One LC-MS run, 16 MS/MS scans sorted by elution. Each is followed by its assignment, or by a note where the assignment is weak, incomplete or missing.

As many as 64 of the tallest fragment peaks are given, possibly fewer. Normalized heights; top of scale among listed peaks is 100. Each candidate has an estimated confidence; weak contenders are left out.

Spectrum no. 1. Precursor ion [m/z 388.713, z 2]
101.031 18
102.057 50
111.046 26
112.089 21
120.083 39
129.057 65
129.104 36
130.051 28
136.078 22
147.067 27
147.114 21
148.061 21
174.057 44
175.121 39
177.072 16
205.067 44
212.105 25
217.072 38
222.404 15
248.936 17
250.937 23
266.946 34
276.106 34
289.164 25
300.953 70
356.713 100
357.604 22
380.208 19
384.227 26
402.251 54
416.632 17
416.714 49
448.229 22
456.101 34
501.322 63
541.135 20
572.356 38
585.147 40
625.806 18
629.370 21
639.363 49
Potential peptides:
#1 M[Oxidation]GAVINR (very high)
What each peak is:
y1 175.12
y2 289.16
y3 402.25
y4 501.32
y5 572.36
y6 629.37
b2 205.07
b3 276.11
b3-CH4SO 212.11
a2 177.07
precursor-CH4SO++ 356.71
imm. R-NH3 112.09

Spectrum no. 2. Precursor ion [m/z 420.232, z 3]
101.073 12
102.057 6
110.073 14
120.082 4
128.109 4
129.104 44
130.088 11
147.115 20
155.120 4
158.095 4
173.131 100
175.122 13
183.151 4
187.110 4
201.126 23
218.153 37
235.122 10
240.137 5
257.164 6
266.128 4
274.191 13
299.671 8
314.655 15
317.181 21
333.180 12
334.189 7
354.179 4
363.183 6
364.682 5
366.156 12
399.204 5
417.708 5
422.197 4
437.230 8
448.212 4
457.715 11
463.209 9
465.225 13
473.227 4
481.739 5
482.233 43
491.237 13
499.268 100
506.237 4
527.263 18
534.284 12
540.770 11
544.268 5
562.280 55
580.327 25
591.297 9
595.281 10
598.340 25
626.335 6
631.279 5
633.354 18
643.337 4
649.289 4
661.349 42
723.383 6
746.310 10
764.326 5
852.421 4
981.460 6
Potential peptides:
#1 VPHGGGGVVQN[Ammonia-loss]VR (moderate)
What each peak is:
y1 175.12
y2 274.19
y4 499.27
y5 598.34
y5++ 299.67
b3 334.19
b7 562.28
b8 661.35
y1-NH3 158.10
y2-NH3 257.16
y3-NH3 354.18
b7-H2O 544.27
b8-H2O 643.34
a7 534.28
a8 633.35
int. PHGGGG 463.21
imm. Q 101.07
imm. H 110.07

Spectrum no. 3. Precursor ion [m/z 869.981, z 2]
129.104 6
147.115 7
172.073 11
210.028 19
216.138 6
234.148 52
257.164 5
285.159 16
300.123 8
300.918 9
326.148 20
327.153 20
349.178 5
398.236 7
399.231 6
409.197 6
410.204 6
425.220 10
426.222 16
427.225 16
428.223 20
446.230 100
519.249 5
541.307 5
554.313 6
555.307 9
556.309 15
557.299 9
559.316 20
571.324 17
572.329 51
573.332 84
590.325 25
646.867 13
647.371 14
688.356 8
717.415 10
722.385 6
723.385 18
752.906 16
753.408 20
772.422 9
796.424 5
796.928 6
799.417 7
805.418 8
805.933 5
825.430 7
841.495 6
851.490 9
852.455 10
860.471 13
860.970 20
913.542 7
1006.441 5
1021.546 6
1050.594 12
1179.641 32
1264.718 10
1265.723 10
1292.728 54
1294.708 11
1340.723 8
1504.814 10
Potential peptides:
#1 GNIIYRPVHELPDSK isolated at M+1 (very high)
What each peak is:
y1 147.12
y2 234.15
y3 349.18
y4 446.23
y5 559.32
y6 688.36
y7 825.43
y9 1021.55
y11 1340.72
b2 172.07
b3 285.16
b6 717.42
b8 913.54
b9 1050.59
b10 1179.64
b10++ 590.33
b11 1292.73
b11++ 646.87
b13 1504.81
b13++ 752.91
b14++ 796.42
y1-H2O 129.10
y2-H2O 216.14
y4-H2O 428.22
y5-H2O 541.31
a3 257.16
precursor-H2O++ 860.47
precursor-NH3++ 860.97
int. PDS 300.12
b11++ iso1 647.37
b13++ iso1 753.41
b14++ iso1 796.93

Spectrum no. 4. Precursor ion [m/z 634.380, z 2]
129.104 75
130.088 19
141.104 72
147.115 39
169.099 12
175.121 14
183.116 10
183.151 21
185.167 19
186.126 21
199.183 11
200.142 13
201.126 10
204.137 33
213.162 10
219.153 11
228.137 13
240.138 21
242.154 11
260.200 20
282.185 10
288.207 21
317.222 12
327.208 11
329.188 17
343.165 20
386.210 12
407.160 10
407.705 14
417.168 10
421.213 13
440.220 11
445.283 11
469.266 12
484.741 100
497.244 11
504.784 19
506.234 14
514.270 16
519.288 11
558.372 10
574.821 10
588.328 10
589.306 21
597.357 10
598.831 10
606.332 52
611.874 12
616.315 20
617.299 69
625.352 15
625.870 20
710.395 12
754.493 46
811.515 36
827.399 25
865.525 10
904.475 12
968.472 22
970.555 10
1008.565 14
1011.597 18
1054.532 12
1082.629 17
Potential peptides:
#1 [Carbamidomethyl]-KAEQPVLNALK (low)
#2 K[Carbamidomethyl]AEQPVLNALK (very low)
These differ only in where the modification sits.
What each peak is, taking the likeliest candidate:
y1 147.12
y2 260.20
y4 445.28
y5 558.37
y7 754.49
y9 1011.60
y10 1082.63
b1 186.13
b3 386.21
b4 514.27
b6 710.40
b8++ 469.27
b9 1008.57
b9++ 504.78
y1-H2O 129.10
y1-NH3 130.09
y8-NH3 865.53
b2-NH3 240.14
b4-NH3 497.24
precursor-NH3++ 625.87
int. VLN 327.21

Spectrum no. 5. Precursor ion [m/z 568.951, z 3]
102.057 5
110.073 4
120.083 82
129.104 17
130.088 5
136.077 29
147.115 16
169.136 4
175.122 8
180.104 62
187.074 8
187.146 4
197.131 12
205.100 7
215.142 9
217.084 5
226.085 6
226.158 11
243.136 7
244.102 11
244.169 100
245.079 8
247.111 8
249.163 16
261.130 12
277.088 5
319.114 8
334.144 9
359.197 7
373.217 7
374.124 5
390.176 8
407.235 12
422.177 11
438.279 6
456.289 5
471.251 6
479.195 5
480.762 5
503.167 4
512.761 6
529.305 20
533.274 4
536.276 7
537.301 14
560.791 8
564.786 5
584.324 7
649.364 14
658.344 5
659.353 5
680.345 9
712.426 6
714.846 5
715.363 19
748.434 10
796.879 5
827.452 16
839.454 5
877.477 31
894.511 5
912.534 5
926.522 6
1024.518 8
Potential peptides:
#1 IYDEEEVN[Deamidated]KYFVR (high)
What each peak is:
y1 175.12
y4 584.32
y5 712.43
y6 827.45
y7 926.52
y11++ 714.85
a2 249.16
int. DEE 374.12
int. DEEE 503.17
imm. E 102.06
imm. F 120.08
imm. Y 136.08

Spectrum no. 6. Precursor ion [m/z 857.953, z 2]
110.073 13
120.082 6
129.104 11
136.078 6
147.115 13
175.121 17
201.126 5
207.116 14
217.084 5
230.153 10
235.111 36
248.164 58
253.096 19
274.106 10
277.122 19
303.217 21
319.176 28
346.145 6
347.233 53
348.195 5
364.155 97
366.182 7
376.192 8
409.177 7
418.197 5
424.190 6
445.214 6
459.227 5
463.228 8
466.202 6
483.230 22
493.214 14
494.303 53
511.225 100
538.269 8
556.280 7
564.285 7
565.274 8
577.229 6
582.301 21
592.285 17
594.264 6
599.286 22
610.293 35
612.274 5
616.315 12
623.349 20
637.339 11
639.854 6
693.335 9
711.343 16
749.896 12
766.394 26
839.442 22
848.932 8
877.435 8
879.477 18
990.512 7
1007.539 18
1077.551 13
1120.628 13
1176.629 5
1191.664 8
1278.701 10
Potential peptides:
#1 HDLTAVSIGSSDELAAK isolated at M+1 (high)
What each peak is:
y1 147.12
y9 877.44
y10 990.51
y11 1077.55
y12 1176.63
b2 253.10
b3 366.18
b5 538.27
b6 637.34
b12++ 592.29
y1-H2O 129.10
y2-NH3 201.13
precursor-NH3++ 848.93
imm. H 110.07

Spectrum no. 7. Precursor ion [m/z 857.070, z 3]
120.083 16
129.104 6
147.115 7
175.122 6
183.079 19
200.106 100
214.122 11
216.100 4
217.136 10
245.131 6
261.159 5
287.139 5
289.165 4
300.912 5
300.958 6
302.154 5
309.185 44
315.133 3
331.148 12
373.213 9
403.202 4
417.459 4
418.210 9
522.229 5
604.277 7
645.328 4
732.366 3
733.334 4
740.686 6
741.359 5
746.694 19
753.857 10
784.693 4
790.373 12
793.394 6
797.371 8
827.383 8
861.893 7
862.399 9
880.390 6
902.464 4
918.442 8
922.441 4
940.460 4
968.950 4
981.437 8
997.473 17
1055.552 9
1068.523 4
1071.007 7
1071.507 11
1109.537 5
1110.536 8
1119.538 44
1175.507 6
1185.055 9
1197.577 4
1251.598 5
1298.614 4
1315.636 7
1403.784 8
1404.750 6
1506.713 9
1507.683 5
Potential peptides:
#1 AQMPFGTIESPANDKTFEADENR isolated at M+1 (very high)
What each peak is:
y1 175.12
y2 289.17
y3 418.21
y5 604.28
y7 880.39
y8 981.44
y9 1109.54
y13 1506.71
y13++ 753.86
y14++ 797.37
y15++ 861.89
y18++ 997.47
y19++ 1071.01
y20++ 1119.54
y20+++ 746.69
y21++ 1185.06
y21+++ 790.37
b2 200.11
b3 331.15
b17++ 918.44
y20-H2O++ 1110.54
b2-NH3 183.08
int. PF-CO 217.14
int. PF 245.13
int. PFG 302.15
int. PFGT 403.20
int. PFGTIE 645.33
imm. F 120.08
y15++ iso1 862.40
y19++ iso1 1071.51

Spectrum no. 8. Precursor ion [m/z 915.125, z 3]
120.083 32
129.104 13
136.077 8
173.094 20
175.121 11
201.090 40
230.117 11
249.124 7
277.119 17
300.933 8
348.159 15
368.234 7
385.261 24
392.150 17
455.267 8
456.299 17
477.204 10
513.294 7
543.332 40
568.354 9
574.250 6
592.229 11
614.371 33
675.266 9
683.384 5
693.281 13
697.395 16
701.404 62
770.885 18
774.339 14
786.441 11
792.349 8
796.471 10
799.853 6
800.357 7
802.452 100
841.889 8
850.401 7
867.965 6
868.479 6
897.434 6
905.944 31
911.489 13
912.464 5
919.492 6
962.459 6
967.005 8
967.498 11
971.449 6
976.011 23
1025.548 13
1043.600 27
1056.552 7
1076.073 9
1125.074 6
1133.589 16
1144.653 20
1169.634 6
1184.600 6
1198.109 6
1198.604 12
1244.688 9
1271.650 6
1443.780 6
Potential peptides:
#1 AEFEDTVESYKNNATQLTSASAPIR isolated at M+1 (very high)
What each peak is:
y1 175.12
y3 385.26
y4 456.30
y5 543.33
y6 614.37
y7 701.40
y8 802.45
y10 1043.60
y11 1144.65
y14 1443.78
y15++ 786.44
y16++ 867.97
y17++ 911.49
y18++ 976.01
y19++ 1025.55
y20++ 1076.07
y21++ 1133.59
y22++ 1198.11
y23++ 1271.65
b2 201.09
b3 348.16
b4 477.20
b5 592.23
b6 693.28
b7 792.35
y3-NH3 368.23
y7-H2O 683.38
y10-H2O++ 513.29
y18-H2O++ 967.01
y18-NH3++ 967.50
y21-NH3++ 1125.07
b6-H2O 675.27
b7-H2O 774.34
a2 173.09
int. TQ 230.12
int. FED 392.15
imm. F 120.08
imm. Y 136.08
y22++ iso1 1198.60

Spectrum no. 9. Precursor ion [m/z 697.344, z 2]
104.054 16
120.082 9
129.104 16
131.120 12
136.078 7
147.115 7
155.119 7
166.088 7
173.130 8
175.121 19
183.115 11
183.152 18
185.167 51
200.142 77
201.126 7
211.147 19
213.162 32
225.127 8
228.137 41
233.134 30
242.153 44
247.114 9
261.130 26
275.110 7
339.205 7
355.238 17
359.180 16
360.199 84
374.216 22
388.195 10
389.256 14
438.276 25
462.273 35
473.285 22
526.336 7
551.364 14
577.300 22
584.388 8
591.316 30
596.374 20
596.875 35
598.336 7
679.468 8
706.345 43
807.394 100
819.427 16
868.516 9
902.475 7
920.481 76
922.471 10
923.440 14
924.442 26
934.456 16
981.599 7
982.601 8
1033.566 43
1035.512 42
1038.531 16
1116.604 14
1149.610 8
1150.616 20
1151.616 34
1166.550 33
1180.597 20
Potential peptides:
#1 NLMTDLEN[Deamidated]SSLR (very high)
What each peak is:
y1 175.12
y4 462.27
y5 577.30
y6 706.35
y7 819.43
y8 934.46
y9 1035.51
y10 1166.55
b2 228.14
b3 359.18
a2 200.14
imm. M 104.05

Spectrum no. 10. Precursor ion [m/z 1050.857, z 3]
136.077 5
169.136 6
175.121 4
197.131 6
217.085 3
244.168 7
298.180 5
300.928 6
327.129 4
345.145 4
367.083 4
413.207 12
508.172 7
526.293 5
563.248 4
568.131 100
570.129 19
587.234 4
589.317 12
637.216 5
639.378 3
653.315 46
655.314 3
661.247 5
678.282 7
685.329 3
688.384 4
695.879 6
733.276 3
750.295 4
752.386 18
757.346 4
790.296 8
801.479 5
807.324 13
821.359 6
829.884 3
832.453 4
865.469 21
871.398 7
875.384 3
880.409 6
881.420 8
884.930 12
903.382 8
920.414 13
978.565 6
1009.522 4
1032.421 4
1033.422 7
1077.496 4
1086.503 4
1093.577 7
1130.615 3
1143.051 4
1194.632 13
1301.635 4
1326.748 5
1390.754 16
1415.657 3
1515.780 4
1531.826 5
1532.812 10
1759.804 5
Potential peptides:
#1 QTDPSRPVQYEGGGADTPVTDIIVPM[Oxidation]YAR isolated at M+1 (very high)
What each peak is:
y1 175.12
y5 653.32
y6 752.39
y7 865.47
y8 978.57
y9 1093.58
y10 1194.63
y12 1390.75
y12++ 695.88
b3 345.15
b6 685.33
b9 1009.52
b11 1301.64
b13 1415.66
b16++ 829.88
b17 1759.80
b17++ 880.41
b21++ 1086.50
b22++ 1143.05
y5-CH4SO 589.32
y6-CH4SO 688.38
b3-H2O 327.13
b17-H2O++ 871.40
b18-NH3++ 920.41
b21-H2O++ 1077.50
int. TPV 298.18
int. DTPV 413.21
int. PVTDI 526.29
int. PVTDII 639.38
imm. Y 136.08

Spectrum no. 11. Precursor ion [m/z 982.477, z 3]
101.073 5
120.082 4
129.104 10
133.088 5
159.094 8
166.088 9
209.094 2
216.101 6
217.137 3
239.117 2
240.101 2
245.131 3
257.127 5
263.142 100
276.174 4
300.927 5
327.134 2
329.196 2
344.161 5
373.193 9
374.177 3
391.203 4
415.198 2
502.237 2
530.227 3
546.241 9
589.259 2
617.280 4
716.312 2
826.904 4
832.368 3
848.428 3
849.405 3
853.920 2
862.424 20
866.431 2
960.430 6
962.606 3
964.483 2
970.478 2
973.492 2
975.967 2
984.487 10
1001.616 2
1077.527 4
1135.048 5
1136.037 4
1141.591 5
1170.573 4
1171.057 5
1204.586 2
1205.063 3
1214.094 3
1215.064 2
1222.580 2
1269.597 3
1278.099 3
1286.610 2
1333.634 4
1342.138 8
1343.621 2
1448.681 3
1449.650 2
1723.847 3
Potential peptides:
#1 KFPTIMGTQHPDNANAPFWDASQQPF (high)
What each peak is:
y1 166.09
y2 263.14
y3 391.20
b2 276.17
b10 1141.59
b15++ 826.90
b16 1723.85
b16++ 862.42
b18++ 984.49
b19++ 1077.53
b20++ 1135.05
b23++ 1278.10
b24++ 1342.14
y2-H2O 245.13
y3-H2O 373.19
y3-NH3 374.18
y4-NH3 502.24
y8-H2O 960.43
b16-NH3++ 853.92
b18-NH3++ 975.97
b22-H2O++ 1205.06
b23-NH3++ 1269.60
b24-NH3++ 1333.63
int. SQ 216.10
int. QQ 257.13
int. PDN 327.13
int. SQQ 344.16
int. ASQQ 415.20
int. PFWD 546.24
int. PFWDA 617.28
imm. Q 101.07
imm. F 120.08
imm. W 159.09

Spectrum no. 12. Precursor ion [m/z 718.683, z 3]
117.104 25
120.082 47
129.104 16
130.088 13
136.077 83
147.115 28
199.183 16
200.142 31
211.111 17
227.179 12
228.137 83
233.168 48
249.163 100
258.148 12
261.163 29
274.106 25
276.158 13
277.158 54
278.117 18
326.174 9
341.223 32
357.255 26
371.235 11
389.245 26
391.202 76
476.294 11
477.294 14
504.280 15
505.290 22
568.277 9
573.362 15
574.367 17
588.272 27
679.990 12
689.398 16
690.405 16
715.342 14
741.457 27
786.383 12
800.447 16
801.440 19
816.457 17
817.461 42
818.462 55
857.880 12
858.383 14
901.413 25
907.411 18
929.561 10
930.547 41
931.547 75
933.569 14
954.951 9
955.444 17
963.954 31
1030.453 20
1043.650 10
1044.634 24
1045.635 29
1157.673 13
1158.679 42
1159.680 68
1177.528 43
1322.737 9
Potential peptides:
#1 VQLVGDDFFVTNTQYLEK with a calcium ion in place of two protons (+37.947 Da); the site is not settled (low)
What each peak is:
y1 147.12
y2 276.16
y3 389.25
y14++ 857.88
y15++ 907.41
y16++ 963.95
b2 228.14
b3 341.22
y1-H2O 129.10
y1-NH3 130.09
y2-H2O 258.15
y3-H2O 371.24
y16-H2O++ 954.95
y16-NH3++ 955.44
b2-NH3 211.11
a2 200.14
imm. F 120.08
imm. Y 136.08
y14++ iso1 858.38

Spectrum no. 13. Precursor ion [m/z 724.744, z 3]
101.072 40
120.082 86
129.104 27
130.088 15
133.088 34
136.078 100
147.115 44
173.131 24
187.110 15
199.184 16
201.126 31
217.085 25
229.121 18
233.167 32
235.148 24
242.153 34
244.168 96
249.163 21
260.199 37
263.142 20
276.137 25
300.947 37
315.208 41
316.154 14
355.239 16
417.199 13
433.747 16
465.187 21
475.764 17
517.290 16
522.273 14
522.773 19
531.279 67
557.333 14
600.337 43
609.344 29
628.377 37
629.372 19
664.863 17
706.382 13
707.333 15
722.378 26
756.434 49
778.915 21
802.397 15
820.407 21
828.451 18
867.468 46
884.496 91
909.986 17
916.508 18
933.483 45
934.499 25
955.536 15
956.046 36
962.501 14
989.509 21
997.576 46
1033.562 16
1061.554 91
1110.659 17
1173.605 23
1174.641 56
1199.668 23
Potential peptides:
#1 FGYTHTLIQIIQQAELAPK isolated at M+1 (very high)
What each peak is:
y1 147.12
y2 244.17
y3 315.21
y5 557.33
y6 628.38
y7 756.43
y8 884.50
y9 997.58
y10 1110.66
b6 707.33
b7 820.41
b8 933.48
b9 1061.55
b9++ 531.28
b10 1174.64
y1-H2O 129.10
y1-NH3 130.09
y8-NH3 867.47
y8-H2O++ 433.75
b7-H2O 802.40
b9-H2O++ 522.27
b9-NH3++ 522.77
b17-H2O++ 955.54
a9 1033.56
int. IQ 242.15
int. LIQ 355.24
imm. Q 101.07
imm. F 120.08
imm. Y 136.08

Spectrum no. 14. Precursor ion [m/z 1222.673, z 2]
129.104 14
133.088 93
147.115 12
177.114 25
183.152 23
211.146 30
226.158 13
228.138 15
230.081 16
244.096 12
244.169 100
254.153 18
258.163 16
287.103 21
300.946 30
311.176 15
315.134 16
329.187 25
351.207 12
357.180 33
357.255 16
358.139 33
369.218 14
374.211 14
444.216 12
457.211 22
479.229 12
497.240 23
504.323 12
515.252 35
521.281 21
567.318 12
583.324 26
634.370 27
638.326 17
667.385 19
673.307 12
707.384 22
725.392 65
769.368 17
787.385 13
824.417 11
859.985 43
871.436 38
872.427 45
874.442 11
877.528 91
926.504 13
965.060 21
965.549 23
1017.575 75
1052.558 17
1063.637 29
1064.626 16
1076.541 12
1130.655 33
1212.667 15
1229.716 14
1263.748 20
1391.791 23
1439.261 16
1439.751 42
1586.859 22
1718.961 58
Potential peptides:
#1 ASIGADPLPTEGASISVPLYFIPK isolated at M+1 (very high)
What each peak is:
y1 147.12
y2 244.17
y3 357.26
y4 504.32
y5 667.39
y7 877.53
y9 1063.64
y11 1263.75
y16 1718.96
y16++ 859.99
y18++ 965.06
b4 329.19
b6 515.25
b8 725.39
y1-H2O 129.10
y2-H2O 226.16
b3-H2O 254.15
b4-H2O 311.18
b6-H2O 497.24
b8-H2O 707.38
int. GAD 244.10
int. IGAD 357.18
int. PLY 374.21
int. PLYF 521.28
int. PLYFI 634.37

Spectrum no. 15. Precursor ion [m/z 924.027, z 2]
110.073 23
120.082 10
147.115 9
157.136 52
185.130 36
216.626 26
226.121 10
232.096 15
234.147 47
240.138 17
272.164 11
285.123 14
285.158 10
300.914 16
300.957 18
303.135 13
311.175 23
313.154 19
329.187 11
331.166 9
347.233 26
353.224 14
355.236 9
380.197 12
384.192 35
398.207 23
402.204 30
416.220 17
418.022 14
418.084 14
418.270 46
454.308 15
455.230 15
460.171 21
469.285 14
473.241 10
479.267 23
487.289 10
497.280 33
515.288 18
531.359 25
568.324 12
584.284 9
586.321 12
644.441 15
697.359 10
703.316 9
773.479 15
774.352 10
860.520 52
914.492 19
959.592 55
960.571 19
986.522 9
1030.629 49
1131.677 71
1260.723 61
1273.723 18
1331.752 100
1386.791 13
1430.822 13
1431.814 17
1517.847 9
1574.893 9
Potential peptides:
#1 ALSGSVAETAVSELLAISK isolated at M+1 (very high)
What each peak is:
y1 147.12
y2 234.15
y3 347.23
y4 418.27
y5 531.36
y6 644.44
y7 773.48
y8 860.52
y9 959.59
y10 1030.63
y11 1131.68
y12 1260.72
y13 1331.75
y14 1430.82
y15 1517.85
y16 1574.89
b2 185.13
b3 272.16
b4 329.19
b5 416.22
b6 515.29
b7 586.32
b11 986.52
b4-H2O 311.18
b5-H2O 398.21
b6-H2O 497.28
b7-H2O 568.32
b8-H2O 697.36
a2 157.14
int. SGS 232.10
int. SGSV 331.17
y14 iso1 1431.81

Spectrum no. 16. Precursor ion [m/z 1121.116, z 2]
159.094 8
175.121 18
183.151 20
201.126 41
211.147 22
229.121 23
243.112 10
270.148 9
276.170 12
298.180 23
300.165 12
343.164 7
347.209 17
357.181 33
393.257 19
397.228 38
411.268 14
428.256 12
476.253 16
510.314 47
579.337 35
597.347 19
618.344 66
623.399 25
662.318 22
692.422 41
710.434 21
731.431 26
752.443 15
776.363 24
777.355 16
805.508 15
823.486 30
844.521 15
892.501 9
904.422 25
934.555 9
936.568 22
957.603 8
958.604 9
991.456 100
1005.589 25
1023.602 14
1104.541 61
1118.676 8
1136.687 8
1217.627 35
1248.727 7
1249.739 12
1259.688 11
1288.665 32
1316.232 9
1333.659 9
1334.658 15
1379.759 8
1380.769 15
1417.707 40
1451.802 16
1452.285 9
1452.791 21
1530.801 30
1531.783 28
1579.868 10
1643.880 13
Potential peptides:
#1 AN[Deamidated]GLSFAQAMQYIILPQAFR isolated at M+1 (low)
#2 ANGLSFAQAMQYIILPQAFR isolated at M+2 (very low)
Either deamidation, or the instrument picked a heavier isotope.
What each peak is, taking the likeliest candidate:
y1 175.12
y5 618.34
y6 731.43
y7 844.52
y8 957.60
y10 1248.73
y11 1379.76
b4 357.18
b7 662.32
y8 iso1 958.60
y10 iso1 1249.74
y11 iso1 1380.77

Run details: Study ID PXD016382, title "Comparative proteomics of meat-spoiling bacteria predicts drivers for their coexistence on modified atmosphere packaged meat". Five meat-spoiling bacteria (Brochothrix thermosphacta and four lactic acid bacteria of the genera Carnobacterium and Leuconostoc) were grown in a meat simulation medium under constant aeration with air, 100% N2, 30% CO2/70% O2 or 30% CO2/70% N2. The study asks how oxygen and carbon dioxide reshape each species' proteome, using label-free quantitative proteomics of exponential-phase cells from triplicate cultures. Recorded for this sample: material: bacterial cells; medium: meat simulation medium; time: exponential growth phase. The digestion used trypsin. Spectra from Q Exactive HF-X, fragmentation method HCD.